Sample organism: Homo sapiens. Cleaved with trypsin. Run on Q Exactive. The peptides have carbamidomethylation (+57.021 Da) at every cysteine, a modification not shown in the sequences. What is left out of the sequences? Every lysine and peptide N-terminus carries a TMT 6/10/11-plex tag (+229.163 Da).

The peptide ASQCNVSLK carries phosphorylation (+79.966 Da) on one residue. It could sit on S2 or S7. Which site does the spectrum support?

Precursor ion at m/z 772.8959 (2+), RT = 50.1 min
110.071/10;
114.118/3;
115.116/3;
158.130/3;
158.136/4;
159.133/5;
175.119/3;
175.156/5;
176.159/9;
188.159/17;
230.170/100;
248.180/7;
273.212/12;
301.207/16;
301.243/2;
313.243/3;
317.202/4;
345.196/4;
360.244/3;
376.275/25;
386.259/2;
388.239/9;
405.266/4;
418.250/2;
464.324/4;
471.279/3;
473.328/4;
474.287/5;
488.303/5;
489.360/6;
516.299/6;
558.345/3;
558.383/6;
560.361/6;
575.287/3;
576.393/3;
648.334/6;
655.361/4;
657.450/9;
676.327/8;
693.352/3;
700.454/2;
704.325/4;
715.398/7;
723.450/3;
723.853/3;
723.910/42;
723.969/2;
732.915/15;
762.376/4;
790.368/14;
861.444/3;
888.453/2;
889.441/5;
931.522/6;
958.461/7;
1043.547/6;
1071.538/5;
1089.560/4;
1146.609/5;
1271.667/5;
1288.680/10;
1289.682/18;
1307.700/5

It sits on S7: ASQCNVS(ph)LK. Putting the modification on S7 matches b2 at 388.239, b4 at 676.327 and b5 at 790.368; putting it on S2 does not.

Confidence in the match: 99%
Peak identities: {"whole tag": 230.170, "parent-H3PO4++": 723.910, "y1": 376.275, "b1": 301.207, "b5": 790.368, "a1": 273.212, "y4-H3PO4": 657.450, "b2": 388.239, "b4": 676.327, "b7-H3PO4": 958.461, "b3": 516.299, "y3-H3PO4": 558.383, "a4": 648.334, "y6-H3PO4": 931.522, "y2": 489.360, "y8-H3PO4": 1146.609, "b8-H3PO4": 1071.538, "a3": 488.303, "b6": 889.441, "a5": 762.376, "a2": 360.244, "a6": 861.444}